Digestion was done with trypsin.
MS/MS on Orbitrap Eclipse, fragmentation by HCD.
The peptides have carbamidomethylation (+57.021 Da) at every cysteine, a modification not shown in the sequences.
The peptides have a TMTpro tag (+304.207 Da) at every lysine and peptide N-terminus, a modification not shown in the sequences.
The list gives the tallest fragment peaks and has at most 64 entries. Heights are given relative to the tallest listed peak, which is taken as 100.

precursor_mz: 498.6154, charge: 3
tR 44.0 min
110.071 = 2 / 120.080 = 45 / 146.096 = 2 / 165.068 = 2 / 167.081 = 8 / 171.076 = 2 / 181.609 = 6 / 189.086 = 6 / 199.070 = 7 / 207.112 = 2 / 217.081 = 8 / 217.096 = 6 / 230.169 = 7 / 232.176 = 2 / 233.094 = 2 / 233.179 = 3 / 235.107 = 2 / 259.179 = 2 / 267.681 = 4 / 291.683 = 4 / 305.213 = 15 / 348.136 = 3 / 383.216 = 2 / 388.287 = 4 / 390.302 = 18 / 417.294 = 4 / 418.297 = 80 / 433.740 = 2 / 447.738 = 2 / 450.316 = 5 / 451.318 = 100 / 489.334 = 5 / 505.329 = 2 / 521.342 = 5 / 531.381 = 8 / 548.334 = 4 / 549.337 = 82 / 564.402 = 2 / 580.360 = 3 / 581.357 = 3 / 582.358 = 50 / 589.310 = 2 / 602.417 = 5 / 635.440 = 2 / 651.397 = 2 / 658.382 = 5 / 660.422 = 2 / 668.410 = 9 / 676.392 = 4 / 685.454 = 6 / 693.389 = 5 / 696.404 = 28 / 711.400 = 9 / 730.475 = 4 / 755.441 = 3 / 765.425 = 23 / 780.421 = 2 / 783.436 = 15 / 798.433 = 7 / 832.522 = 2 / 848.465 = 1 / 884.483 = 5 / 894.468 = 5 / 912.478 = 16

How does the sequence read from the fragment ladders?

Neutral precursor mass: 1492.824 Da, from m/z 498.6154 at charge 3+.

From the C-terminus, the y series, with water plus one proton (19.018) as its origin:
y1 451.318: +432.300 = K(+304.21)
y2 582.358: +131.040 = M
y3 711.400: +129.042 = E
y4 798.433: +87.033 = S
How far from the last y ion to MH+? 695.40 = a stretch that the mass alone does not identify

Starting from a proton (1.007), the b series reads from the N-terminus:
b1 418.297: +417.290 = L/I with the terminal +304.21
b2 549.337: +131.040 = M
b3 696.404: +147.067 = F
b4 783.436: +87.032 = S
b5 912.478: +129.042 = E
Beyond the last b ion, up to the whole peptide (MH+, less water): 563.34 = a gap that fits K(+304.21) + M (order open)

IMFSEMK matches; calculated mass 1492.828 Da. Note that the steps do not separate L from I.

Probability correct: 99%
Peak annotations:
y1: 451.318
y2: 582.358
y2(2+): 291.683
y3: 711.400
y4: 798.433
b1: 418.297
b2: 549.337
b3: 696.404
b4: 783.436
b5: 912.478
y3-H2O: 693.389
y4-H2O: 780.421
b4-H2O: 765.425
b5-H2O: 894.468
a1: 390.302
a2: 521.342
a3: 668.410
a4: 755.441
a5: 884.483
int SE-CO: 189.086
int SE-H2O: 199.070
int FS-CO: 207.112
int SE: 217.081
int FS-H2O: 217.096
int FS: 235.107
imm. F: 120.080
tag ion: 305.213